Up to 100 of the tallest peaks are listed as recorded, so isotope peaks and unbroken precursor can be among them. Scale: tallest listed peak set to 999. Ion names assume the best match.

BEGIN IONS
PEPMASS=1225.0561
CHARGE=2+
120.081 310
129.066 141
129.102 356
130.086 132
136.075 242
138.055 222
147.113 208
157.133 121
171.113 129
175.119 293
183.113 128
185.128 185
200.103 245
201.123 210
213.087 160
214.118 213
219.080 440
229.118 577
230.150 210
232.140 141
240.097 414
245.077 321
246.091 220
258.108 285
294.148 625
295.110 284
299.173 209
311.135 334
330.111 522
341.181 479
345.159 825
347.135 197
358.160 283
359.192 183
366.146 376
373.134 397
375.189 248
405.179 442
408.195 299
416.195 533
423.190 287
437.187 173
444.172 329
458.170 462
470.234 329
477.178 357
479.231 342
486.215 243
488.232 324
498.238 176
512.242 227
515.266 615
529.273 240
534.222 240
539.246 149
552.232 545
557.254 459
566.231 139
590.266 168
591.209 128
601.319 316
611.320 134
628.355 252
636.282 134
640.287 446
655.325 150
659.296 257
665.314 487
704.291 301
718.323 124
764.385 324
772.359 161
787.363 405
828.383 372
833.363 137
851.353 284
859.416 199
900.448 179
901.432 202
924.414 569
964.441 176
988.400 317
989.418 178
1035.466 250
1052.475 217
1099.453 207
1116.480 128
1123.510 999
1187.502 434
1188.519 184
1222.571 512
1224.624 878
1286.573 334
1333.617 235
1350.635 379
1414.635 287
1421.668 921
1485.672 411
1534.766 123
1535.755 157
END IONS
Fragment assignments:
- immonium F, 120.081
- y(1)-18, 129.102
- y(1)-17, 130.086
- immonium Y, 136.075
- y(1), 147.113
- a(2), 201.123
- b(2), 229.118
- y(2)-64, 230.150
- y(2), 294.148
- internal-AQV, 299.173
- internal-QAM[Oxidation], 347.135
- b(3), 358.160
- y(3)-64, 359.192
- internal-AM[Oxidation]F, 366.146
- internal-DEQ, 373.134
- y(3)-18, 405.179
- internal-M[Oxidation]FL, 408.195
- y(3), 423.190
- internal-C[Carbamidomethyl]YL, 437.187
- internal-DEQA, 444.172
- internal-AM[Oxidation]FL, 479.231
- b(4), 486.215
- y(4)-64, 488.232
- y(4)-18, 534.222
- b(5)-18, 539.246
- y(4), 552.232
- b(5), 557.254
- y(5)-64, 601.319
- y(5), 665.314
- b(6), 704.291
- y(6)-64, 764.385
- b(7)-64, 787.363
- y(6), 828.383
- b(7), 851.353
- b(8)-64, 900.448
- y(7)-64, 924.414
- b(8), 964.441
- y(7), 988.400
- b(9), 1035.466
- y(8)-64, 1052.475
- y(8)-17, 1099.453
- y(8), 1116.480
- y(9)-64, 1123.510
- y(9), 1187.502
- y(10)-64, 1222.571
- y(10), 1286.573
- y(11)-64, 1350.635
- y(11), 1414.635
- y(12)-64, 1421.668
- y(12), 1485.672
Interpretation: LDEQAM[Oxidation]FLAQVAQC[Carbamidomethyl]YLEEM[Oxidation]K (0.99)
Chemical formula: C105H165N25O36S3
Calculated mass: 2448.1011 Da
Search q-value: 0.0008
Observed mass: 2448.098 Da
Order not fixed by the main ion series: L1-D2

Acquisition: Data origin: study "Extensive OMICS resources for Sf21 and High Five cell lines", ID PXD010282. Organisms in this study: Spodoptera frugiperda and Trichoplusia ni. Sample details: strain: Sf21; material: cells; extract: tryptic peptides, high pH reversed-phase prefractionated; method: MaxQuant Andromeda peak list, HCD FTMS. Proteins were subjected to digestion with trypsin. Multiply charged fragments may be listed at their singly charged m/z, since the data were charge-deconvoluted.